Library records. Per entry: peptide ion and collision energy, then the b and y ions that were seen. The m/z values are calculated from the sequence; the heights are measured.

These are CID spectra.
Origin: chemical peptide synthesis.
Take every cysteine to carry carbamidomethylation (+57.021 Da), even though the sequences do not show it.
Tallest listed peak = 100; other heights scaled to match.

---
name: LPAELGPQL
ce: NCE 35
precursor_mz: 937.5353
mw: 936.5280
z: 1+
msms:
  357.2133: 44  # y3
  411.2238: 53  # b4
  414.2347: 28  # y4
  524.3079: 65  # b5
  527.3188: 55  # y5
  581.3293: 53  # b6
  656.3614: 19  # y6
  678.3821: 10  # b7
  727.3985: 15  # y7
  806.4407: 100  # b8
  824.4512: 53  # y8

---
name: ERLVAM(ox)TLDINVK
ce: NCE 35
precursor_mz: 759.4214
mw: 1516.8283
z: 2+
msms:
  246.1812: 9  # y2
  360.2242: 13  # y3
  473.3082: 87  # y4
  498.3035: 9  # b4
  523.2710: 9  # b9^2+
  569.3406: 9  # b5
  588.3351: 13  # y5
  636.8345: 9  # b11^2+
  686.3687: 30  # b12^2+
  694.9001: 57  # y12^2+
  701.4192: 9  # y6
  716.3760: 30  # b6
  802.4669: 4  # y7
  817.4236: 4  # b7
  930.5077: 17  # b8
  1020.5394: 4  # y9
  1045.5347: 100  # b9
  1158.6188: 22  # b10
  1272.6616: 17  # b11
  1371.7301: 17  # b12

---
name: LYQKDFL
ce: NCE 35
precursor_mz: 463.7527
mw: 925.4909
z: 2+
msms:
  261.6497: 4  # y4^2+
  277.1547: 34  # b2
  279.1703: 3  # y2
  325.6790: 2  # y5^2+
  398.2054: 7  # b6^2+
  405.2133: 6  # b3
  407.2107: 8  # y6^2+
  522.2922: 15  # y4
  648.3351: 4  # b5
  650.3508: 100  # y5
  795.4036: 17  # b6
  813.4141: 11  # y6

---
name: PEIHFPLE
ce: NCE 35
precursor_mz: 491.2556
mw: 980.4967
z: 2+
msms:
  148.0604: 10  # y1
  227.1026: 8  # b2
  261.1445: 14  # y2
  312.6606: 4  # b5^2+
  340.1867: 6  # b3
  358.1973: 62  # y3
  361.1870: 32  # b6^2+
  378.2080: 3  # y6^2+
  417.7291: 100  # b7^2+
  442.7292: 1  # y7^2+
  477.2456: 25  # b4
  505.2657: 24  # y4
  624.3140: 72  # b5
  642.3246: 4  # y5
  721.3668: 20  # b6
  755.4086: 11  # y6
  834.4509: 43  # b7
  884.4512: 4  # y7

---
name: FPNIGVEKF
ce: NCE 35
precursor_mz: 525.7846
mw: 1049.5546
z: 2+
msms:
  166.0863: 6  # y1
  245.1284: 8  # b2
  294.1812: 10  # y2
  359.1714: 7  # b3
  403.7240: 2  # y7^2+
  423.2238: 8  # y3
  443.2451: 6  # b8^2+
  452.2504: 100  # y8^2+
  472.2554: 16  # b4
  579.3137: 45  # y5
  628.3453: 11  # b6
  692.3978: 12  # y6
  757.3879: 21  # b7
  806.4407: 28  # y7
  885.4828: 14  # b8
  903.4935: 12  # y8